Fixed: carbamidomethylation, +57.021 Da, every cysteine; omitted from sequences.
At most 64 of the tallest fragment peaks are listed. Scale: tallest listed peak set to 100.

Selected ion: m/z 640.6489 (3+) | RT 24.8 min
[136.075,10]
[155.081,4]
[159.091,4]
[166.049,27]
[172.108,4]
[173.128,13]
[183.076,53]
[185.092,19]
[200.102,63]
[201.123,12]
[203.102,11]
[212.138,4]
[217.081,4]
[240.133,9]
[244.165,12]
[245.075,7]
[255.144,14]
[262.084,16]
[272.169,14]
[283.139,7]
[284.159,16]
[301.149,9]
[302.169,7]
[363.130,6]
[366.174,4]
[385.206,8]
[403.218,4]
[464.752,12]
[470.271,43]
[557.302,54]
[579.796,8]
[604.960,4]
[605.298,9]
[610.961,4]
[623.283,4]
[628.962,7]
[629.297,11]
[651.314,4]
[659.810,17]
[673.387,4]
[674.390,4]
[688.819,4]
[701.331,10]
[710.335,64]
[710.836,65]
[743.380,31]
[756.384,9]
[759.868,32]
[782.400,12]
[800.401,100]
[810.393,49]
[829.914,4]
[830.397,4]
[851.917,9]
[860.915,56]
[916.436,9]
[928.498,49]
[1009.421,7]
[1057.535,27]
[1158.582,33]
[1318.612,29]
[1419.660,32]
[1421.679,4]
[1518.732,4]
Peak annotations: 159.091 is imm(W), 172.108 is a2, 173.128 is internal TV-CO, 183.076 is b2-NH3, 185.092 is internal SP, 200.102 is b2, 201.123 is internal TV, 203.102 is internal TT, 255.144 is y2-NH3, 262.084 is internal TC, 272.169 is y2, 283.139 is b3-H2O, 284.159 is internal TTV-H2O, 301.149 is b3, 302.169 is internal TTV, 363.130 is internal TCT, 403.218 is internal TTVT, 464.752 is y8^2, 470.271 is y4, 557.302 is y5, 579.796 is y10^2, 659.810 is y11^2, 701.331 is y12-H2O^2, 710.335 is y12^2, 710.836 is y12^2 isotope, 743.380 is y6, 759.868 is y13^2, 800.401 is y7, 810.393 is y14^2, 851.917 is y15-H2O^2, 860.915 is y15^2, 916.436 is y16-NH3^2, 928.498 is y8, 1057.535 is y9, 1158.582 is y10, 1318.612 is y11, 1419.660 is y12, 1518.732 is y13
Assignment: AQTTVTCTEKGWSPTPR
Assignment confidence: 99%
Modified residues: only the fixed ones | Elemental formula: C81H130N24O28S | Monoisotopic mass: 1918.9207 Da | Error: +2.2 ppm | Matched intensity: 84% | Bonds covered: 13 of 16 | Organism: Homo sapiens | Measured neutral mass: 1918.925 Da | Order not fixed by the main ion series: A1-Q2, P14-T15, P16-R17

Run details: Biological source: Homo sapiens. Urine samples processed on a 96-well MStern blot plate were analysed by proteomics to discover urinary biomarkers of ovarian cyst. Conditions of this sample: material: urine; method: MStern blot, Q Exactive, 75 min gradient, DDA. The peptides result from digestion with trypsin. Fragmentation mode: HCD.